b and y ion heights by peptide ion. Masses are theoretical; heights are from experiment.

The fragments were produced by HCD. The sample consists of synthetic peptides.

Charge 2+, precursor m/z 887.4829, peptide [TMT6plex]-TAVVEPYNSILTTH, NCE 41
<pre>
pico m/z 156.077, int. 79 <y1>
pico m/z 257.124, int. 23 <y2>
pico m/z 331.218, int. 11 <b1>
pico m/z 358.172, int. 8 <y3>
pico m/z 402.255, int. 34 <b2>
pico m/z 471.256, int. 4 <y4>
pico m/z 501.323, int. 61 <b3>
pico m/z 600.392, int. 48 <b4>
pico m/z 729.434, int. 100 <b5>
pico m/z 826.487, int. 4 <b6>
pico m/z 989.551, int. 9 <b7>
pico m/z 1103.593, int. 4 <b8>
pico m/z 1190.625, int. 5 <b9>
</pre>

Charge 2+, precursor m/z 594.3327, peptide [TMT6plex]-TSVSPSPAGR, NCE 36
<pre>
pico m/z 175.119, int. 47 <y1>
pico m/z 232.140, int. 4 <y2>
pico m/z 331.218, int. 29 <b1>
pico m/z 385.711, int. 4 <y8^2>
pico m/z 400.230, int. 23 <y4>
pico m/z 418.250, int. 33 <b2>
pico m/z 517.318, int. 48 <b3>
pico m/z 584.315, int. 41 <y6>
pico m/z 604.350, int. 87 <b4>
pico m/z 671.347, int. 52 <y7>
pico m/z 701.403, int. 7 <b5>
pico m/z 770.416, int. 50 <y8>
pico m/z 788.435, int. 100 <b6>
pico m/z 857.448, int. 76 <y9>
pico m/z 956.525, int. 16 <b8>
pico m/z 1013.547, int. 34 <b9>
</pre>

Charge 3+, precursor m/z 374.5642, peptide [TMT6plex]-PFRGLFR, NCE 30
<pre>
pico m/z 175.119, int. 57 <y1>
pico m/z 218.139, int. 2 <y3^2>
pico m/z 315.700, int. 26 <b3^2>
pico m/z 322.187, int. 43 <y2>
pico m/z 324.701, int. 6 <y5^2>
pico m/z 327.223, int. 7 <b1>
pico m/z 344.211, int. 16 <b4^2>
pico m/z 398.235, int. 7 <y6^2>
pico m/z 400.753, int. 34 <b5^2>
pico m/z 435.271, int. 17 <y3>
pico m/z 474.291, int. 77 <b2>
pico m/z 492.293, int. 100 <y4>
pico m/z 687.414, int. 1 <b4>
pico m/z 795.462, int. 1 <y6>
pico m/z 800.498, int. 3 <b5>
</pre>

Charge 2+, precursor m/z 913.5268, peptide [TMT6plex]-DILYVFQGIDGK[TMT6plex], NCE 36
<pre>
pico m/z 345.197, int. 35 <b1>
pico m/z 376.276, int. 16 <y1>
pico m/z 433.297, int. 100 <y2>
pico m/z 458.281, int. 37 <b2>
pico m/z 548.324, int. 45 <y3>
pico m/z 571.365, int. 51 <b3>
pico m/z 661.408, int. 6 <y4>
pico m/z 718.430, int. 19 <y5>
pico m/z 734.429, int. 62 <b4>
pico m/z 833.497, int. 40 <b5>
pico m/z 846.488, int. 7 <y6>
pico m/z 980.565, int. 16 <b6>
pico m/z 993.557, int. 23 <y7>
pico m/z 1092.625, int. 10 <y8>
pico m/z 1108.624, int. 10 <b7>
pico m/z 1165.646, int. 12 <b8>
pico m/z 1255.688, int. 11 <y9>
pico m/z 1278.729, int. 3 <b9>
pico m/z 1368.772, int. 6 <y10>
pico m/z 1393.756, int. 11 <b10>
</pre>

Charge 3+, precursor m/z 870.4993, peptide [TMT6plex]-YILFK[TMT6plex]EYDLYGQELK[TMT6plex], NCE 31
<pre>
pico m/z 376.276, int. 26 <y1>
pico m/z 393.234, int. 9 <b1>
pico m/z 489.360, int. 17 <y2>
pico m/z 506.318, int. 9 <b2>
pico m/z 562.368, int. 9 <b5^2>
pico m/z 618.402, int. 13 <y3>
pico m/z 619.402, int. 9 <b3>
pico m/z 626.889, int. 13 <b6^2>
pico m/z 708.421, int. 13 <b7^2>
pico m/z 746.461, int. 4 <y4>
pico m/z 765.934, int. 100 <b8^2>
pico m/z 803.482, int. 26 <y5>
pico m/z 822.476, int. 26 <b9^2>
pico m/z 904.008, int. 30 <b10^2>
pico m/z 922.514, int. 9 <y11^2>
pico m/z 932.518, int. 9 <b11^2>
pico m/z 966.546, int. 17 <y6>
pico m/z 996.048, int. 9 <y12^2>
pico m/z 996.548, int. 13 <b12^2>
pico m/z 1052.590, int. 17 <y13^2>
pico m/z 1061.069, int. 17 <b13^2>
pico m/z 1079.630, int. 35 <y7>
pico m/z 1109.132, int. 17 <y14^2>
pico m/z 1117.611, int. 9 <b14^2>
pico m/z 1194.657, int. 9 <y8>
</pre>

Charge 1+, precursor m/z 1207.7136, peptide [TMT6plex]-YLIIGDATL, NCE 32
<pre>
pico m/z 393.234, int. 44 <b1>
pico m/z 506.318, int. 87 <b2>
pico m/z 589.319, int. 2 <y6>
pico m/z 619.402, int. 100 <b3>
pico m/z 732.486, int. 43 <b4>
pico m/z 789.507, int. 11 <b5>
pico m/z 904.534, int. 47 <b6>
pico m/z 975.571, int. 16 <b7>
pico m/z 1076.619, int. 9 <b8>
</pre>

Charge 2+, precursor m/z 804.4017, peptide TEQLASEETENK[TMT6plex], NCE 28
<pre>
pico m/z 231.098, int. 30 <b2>
pico m/z 359.156, int. 100 <b3>
pico m/z 376.276, int. 26 <y1>
pico m/z 472.240, int. 41 <b4>
pico m/z 490.319, int. 48 <y2>
pico m/z 543.277, int. 37 <b5>
pico m/z 619.361, int. 30 <y3>
pico m/z 625.327, int. 4 <y9^2>
pico m/z 630.309, int. 11 <b6>
pico m/z 689.357, int. 22 <y10^2>
pico m/z 720.409, int. 67 <y4>
pico m/z 759.352, int. 7 <b7>
pico m/z 849.452, int. 59 <y5>
pico m/z 888.395, int. 7 <b8>
pico m/z 978.494, int. 44 <y6>
pico m/z 989.442, int. 4 <b9>
pico m/z 1065.526, int. 100 <y7>
pico m/z 1136.563, int. 67 <y8>
pico m/z 1249.647, int. 19 <y9>
</pre>

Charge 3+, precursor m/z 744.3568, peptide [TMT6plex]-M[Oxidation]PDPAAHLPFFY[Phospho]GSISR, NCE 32
<pre>
pico m/z 175.119, int. 5 <y1>
pico m/z 262.151, int. 4 <y2>
pico m/z 375.235, int. 1 <y3>
pico m/z 377.206, int. 17 <b1>
pico m/z 455.197, int. 1 <y7^2>
pico m/z 483.239, int. 100 <b7^2>
pico m/z 519.289, int. 4 <y5>
pico m/z 528.731, int. 2 <y8^2>
pico m/z 539.781, int. 25 <b8^2>
pico m/z 577.258, int. 32 <y9^2>
pico m/z 588.308, int. 2 <b9^2>
pico m/z 589.285, int. 35 <b3>
pico m/z 633.800, int. 5 <y10^2>
pico m/z 661.842, int. 1 <b10^2>
pico m/z 702.329, int. 4 <y11^2>
pico m/z 757.375, int. 8 <b5>
pico m/z 762.318, int. 5 <y6>
pico m/z 821.893, int. 13 <y14^2>
pico m/z 828.412, int. 57 <b6>
pico m/z 909.387, int. 9 <y7>
pico m/z 927.932, int. 2 <y16^2>
pico m/z 965.471, int. 5 <b7>
pico m/z 1056.455, int. 8 <y8>
pico m/z 1078.555, int. 3 <b8>
pico m/z 1153.508, int. 91 <y9>
pico m/z 1266.592, int. 7 <y10>
</pre>

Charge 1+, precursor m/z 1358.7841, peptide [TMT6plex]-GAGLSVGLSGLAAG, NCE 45
<pre>
pico m/z 287.192, int. 42 <b1>
pico m/z 358.229, int. 51 <b2>
pico m/z 415.250, int. 100 <b3>
pico m/z 528.334, int. 57 <b4>
pico m/z 615.366, int. 46 <b5>
pico m/z 714.435, int. 8 <b6>
pico m/z 771.456, int. 13 <b7>
pico m/z 884.540, int. 2 <b8>
</pre>

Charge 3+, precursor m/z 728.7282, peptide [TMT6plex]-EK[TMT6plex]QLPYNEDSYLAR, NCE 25
<pre>
pico m/z 422.768, int. 17 <b3^2>
pico m/z 479.310, int. 100 <b4^2>
pico m/z 609.336, int. 33 <y5>
pico m/z 788.425, int. 50 <b9^2>
pico m/z 1227.564, int. 50 <y10>
</pre>